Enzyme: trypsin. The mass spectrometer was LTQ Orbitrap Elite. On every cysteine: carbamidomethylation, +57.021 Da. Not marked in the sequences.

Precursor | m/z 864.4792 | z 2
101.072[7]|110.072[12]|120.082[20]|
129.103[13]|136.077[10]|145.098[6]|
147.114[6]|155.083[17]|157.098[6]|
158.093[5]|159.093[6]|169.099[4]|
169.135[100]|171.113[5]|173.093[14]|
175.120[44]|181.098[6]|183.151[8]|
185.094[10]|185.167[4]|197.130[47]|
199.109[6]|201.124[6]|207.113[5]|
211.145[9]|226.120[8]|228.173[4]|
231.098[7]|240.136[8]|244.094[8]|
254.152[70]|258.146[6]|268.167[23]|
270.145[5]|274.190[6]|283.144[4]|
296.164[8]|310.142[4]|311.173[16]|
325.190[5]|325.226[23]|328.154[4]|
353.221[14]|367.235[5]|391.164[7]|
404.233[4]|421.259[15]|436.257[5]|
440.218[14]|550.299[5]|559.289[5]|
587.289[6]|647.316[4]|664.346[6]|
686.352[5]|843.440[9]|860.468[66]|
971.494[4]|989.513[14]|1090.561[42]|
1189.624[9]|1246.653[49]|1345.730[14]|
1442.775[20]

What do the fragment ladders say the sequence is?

Precursor m/z = 864.4792, charge = 2+, neutral mass = 1726.944 Da.

y ladder from the C-terminus, baseline water + proton = 19.018:
y1 175.120: +156.102 = R
y2 274.190: +99.070 = V
y3 421.259: +147.069 = F
y4 550.299: +129.040 = E
y5 664.346: +114.047 = N
y7 860.468: +196.122 = a gap that could be P + V
y8 989.513: +129.045 = E
y9 1090.561: +101.048 = T
y10 1189.624: +99.063 = V
y11 1246.653: +57.029 = G
y12 1345.730: +99.077 = V
y13 1442.775: +97.045 = P
From the final y ion to the full peptide (MH+): 285.18 = a gap of unknown composition

Result: <285.18>PVGVTE<196.122>NEFVR, incomplete where a mass is shown.

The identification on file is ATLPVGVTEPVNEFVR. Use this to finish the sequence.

ATL accounts for the 285.18 gap (calc. 285.169).
PV accounts for the 196.122 gap (calc. 196.121).
Peptide mass: 1726.925 Da (calculated).

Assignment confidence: 99%
Explained peaks: {"y1+": 175.12, "y2+": 274.19, "y3+": 421.26, "y4+": 550.30, "y5+": 664.35, "y7+": 860.47, "y8+": 989.51, "y9+": 1090.56, "y10+": 1189.62, "y11+": 1246.65, "y12+": 1345.73, "y13+": 1442.78, "b2+": 173.09, "y1-NH3+": 158.09, "y3-NH3+": 404.23, "y5-NH3+": 647.32, "y7-NH3+": 843.44, "y8-H2O+": 971.49, "b2-H2O+": 155.08, "b3-H2O+": 268.17, "a2+": 145.10, "int(VG-CO)": 129.10, "int(VG)": 157.10, "int(PV-CO)": 169.14, "int(LP-CO)": 183.15, "int(PV)": 197.13, "int(VT)": 201.12, "int(LP)": 211.15, "int(TE)": 231.10, "int(GVT-H2O)": 240.14, "int(NE)": 244.09, "int(PVG)": 254.15, "int(GVT)": 258.15, "int(TEP-H2O)": 310.14, "int(PVN)": 311.17, "int(TEP)": 328.15, "int(PVGV)": 353.22, "int(LPVG)": 367.24, "int(NEF)": 391.16, "int(EPVN)": 440.22, "int(PVNEF)": 587.29, "int(PVNEFV)": 686.35, "immonium F": 120.08}